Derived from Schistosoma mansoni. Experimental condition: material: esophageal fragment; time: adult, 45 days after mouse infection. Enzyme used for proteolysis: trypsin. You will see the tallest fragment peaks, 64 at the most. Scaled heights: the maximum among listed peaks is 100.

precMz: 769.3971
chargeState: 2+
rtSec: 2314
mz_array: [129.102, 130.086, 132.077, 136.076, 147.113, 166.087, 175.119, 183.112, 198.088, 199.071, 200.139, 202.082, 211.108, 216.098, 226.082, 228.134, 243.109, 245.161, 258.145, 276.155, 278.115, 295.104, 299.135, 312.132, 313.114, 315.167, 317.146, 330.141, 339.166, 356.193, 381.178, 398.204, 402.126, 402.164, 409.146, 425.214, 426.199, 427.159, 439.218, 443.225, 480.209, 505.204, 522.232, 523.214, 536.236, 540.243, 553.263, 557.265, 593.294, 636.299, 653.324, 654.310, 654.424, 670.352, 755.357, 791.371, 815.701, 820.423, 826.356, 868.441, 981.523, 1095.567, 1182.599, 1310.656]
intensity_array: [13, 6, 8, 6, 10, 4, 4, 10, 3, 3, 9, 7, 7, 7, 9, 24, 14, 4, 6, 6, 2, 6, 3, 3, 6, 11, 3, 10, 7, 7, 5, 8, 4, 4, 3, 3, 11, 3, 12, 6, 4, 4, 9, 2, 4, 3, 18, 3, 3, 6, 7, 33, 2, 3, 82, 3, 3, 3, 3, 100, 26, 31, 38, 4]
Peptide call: LNQSNIITTNYEK
Probability correct: 99%
Also possible: n/a
Modified residues: none | Elemental formula: C66H108N18O24 | Precursor error: +0.8 ppm | Intensity explained: 83% | Bond coverage: 11 of 12 | Organism: Schistosoma mansoni | Neutral mass: 1536.780 Da | Residues the ladder does not order: L1-N2
Labelled peaks: 147.113: y1+ | 276.155: y2+ | 439.218: y3+ | 553.263: y4+ | 654.310: y5+ | 755.357: y6+ | 868.441: y7+ | 981.523: y8+ | 1095.567: y9+ | 1182.599: y10+ | 1310.656: y11+ | 228.134: b2+ | 356.193: b3+ | 443.225: b4+ | 557.265: b5+ | 670.352: b6+ | 129.102: y1-H2O+ | 130.086: y1-NH3+ | 258.145: y2-H2O+ | 536.236: y4-NH3+ | 636.299: y5-H2O+ | 211.108: b2-NH3+ | 339.166: b3-NH3+ | 425.214: b4-H2O+ | 426.199: b4-NH3+ | 540.243: b5-NH3+ | 653.324: b6-NH3+ | 200.139: a2+ | 198.088: int(QS-H2O) | 202.082: int(SN) | 216.098: int(QS) | 243.109: int(NQ) | 278.115: int(NY) | 299.135: int(TTN-H2O) | 312.132: int(NQS-H2O) | 315.167: int(SNI) | 317.146: int(TTN) | 330.141: int(NQS) | 480.209: int(TTNY) | 136.076: Imm-Y